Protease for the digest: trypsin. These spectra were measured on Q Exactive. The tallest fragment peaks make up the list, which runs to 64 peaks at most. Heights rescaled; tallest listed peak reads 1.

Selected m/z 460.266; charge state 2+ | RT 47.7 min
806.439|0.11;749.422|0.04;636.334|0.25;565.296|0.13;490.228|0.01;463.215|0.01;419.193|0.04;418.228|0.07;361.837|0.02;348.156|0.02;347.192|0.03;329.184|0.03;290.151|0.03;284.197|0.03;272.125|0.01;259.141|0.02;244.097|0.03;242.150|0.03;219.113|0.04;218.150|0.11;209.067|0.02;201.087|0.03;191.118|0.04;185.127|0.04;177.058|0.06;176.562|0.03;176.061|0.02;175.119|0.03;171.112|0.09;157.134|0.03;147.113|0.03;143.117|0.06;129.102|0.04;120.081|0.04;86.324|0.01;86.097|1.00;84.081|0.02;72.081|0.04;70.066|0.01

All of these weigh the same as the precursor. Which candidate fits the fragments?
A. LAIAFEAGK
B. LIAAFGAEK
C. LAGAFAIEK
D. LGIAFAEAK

It's D: LGIAFAEAK. Matches among the b and y ions: 3 for A, 3 for B, 4 for C and 10 for D.

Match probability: 0.99
Labelled peaks: 86.097 immonium L/I, 636.334 y6, 565.296 y5, 806.439 y8, 218.150 y2, 171.112 b2, 418.228 y4, 143.117 a2, 749.422 y7, 129.102 y1-H2O, 120.081 immonium F, 219.113 internal AF, 185.127 internal IA, 191.118 internal AF-CO, 419.193 internal AFAE, 147.113 y1, 242.150 internal GIA, 347.192 y3, 157.134 internal IA-CO, 284.197 b3, 329.184 y3-H2O, 290.151 internal AFA, 201.087 internal AE, 84.081 immonium K-NH3, 348.156 internal FAE, 272.125 internal AEA